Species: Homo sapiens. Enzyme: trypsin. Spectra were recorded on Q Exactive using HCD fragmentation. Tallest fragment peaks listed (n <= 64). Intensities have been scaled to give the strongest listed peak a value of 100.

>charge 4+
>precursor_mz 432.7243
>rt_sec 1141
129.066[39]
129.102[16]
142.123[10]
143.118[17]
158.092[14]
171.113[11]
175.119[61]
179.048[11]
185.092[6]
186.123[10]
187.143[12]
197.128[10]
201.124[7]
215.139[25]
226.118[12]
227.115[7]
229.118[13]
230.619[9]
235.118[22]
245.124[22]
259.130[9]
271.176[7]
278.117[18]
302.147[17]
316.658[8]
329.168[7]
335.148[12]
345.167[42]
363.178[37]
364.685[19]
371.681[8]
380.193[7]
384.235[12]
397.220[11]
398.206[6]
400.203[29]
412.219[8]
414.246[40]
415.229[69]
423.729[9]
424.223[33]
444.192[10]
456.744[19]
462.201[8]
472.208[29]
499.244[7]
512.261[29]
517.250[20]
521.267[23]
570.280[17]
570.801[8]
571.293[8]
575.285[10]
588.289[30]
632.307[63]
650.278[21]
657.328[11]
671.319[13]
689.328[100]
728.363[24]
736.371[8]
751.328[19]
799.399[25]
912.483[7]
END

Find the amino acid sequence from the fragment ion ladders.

Since the precursor at m/z 432.7243 has charge 4+, its neutral mass is 1726.868 Da.

y-ion ladder, read starting at the C-terminus, from H2O plus a proton (19.018):
y1 175.119: +156.101 = R
y2 335.148: +160.029 = C(+57.02)
y3 472.208: +137.060 = H
y4 657.328: +185.120 = K(+57.02)
y5 728.363: +71.035 = A
y6 799.399: +71.036 = A
y7 912.483: +113.084 = L/I
From the final y ion to the whole peptide (MH+): 815.39 = an unassigned stretch

b ladder (N-terminus first), start = proton (1.007):
b2 235.118: +234.111 = a gap that may be A + Y, or F + S, or H + P (this step gives no order)
b3 363.178: +128.060 = Q
b5 517.250: +154.072 = a gap that may be G + P (this step gives no order)
b6 588.289: +71.039 = A

Joining the ladders at b 588.289 and y 912.483: 228.11 = a gap that may be D + L/I, or E + V, or M + P (this step gives no order)

Sequence with mass gaps: (234.111 Da)Q(154.072 Da)A(228.11 Da)LAAK[Carbamidomethyl]HC[Carbamidomethyl]R. L is written for L/I.

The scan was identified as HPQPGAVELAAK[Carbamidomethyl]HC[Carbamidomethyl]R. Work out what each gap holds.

Gap 234.111 -> HP (234.112)
Gap 154.072 -> PG (154.074)
Gap 228.11 -> VE (228.111)
The peptide's calculated mass is 1726.869 Da.

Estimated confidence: 0.90
Annotated peaks:
int GA 129.066
int AV-CO 143.118
y1-NH3 158.092
int AV 171.113
y1 175.119
int VE-CO 201.124
int PQ 226.118
int VE 229.118
b4^2 230.619
b2 235.118
b5^2 259.130
y4^2 329.168
y2 335.148
b3-H2O 345.167
b3 363.178
y5^2 364.685
int PQPG 380.193
y6^2 400.203
y7^2 456.744
y3 472.208
b5-H2O 499.244
y8-H2O^2 512.261
b5 517.250
y8^2 521.267
b6-H2O 570.280
y9^2 570.801
b6 588.289
y4 657.328
y5 728.363
y6 799.399
y7 912.483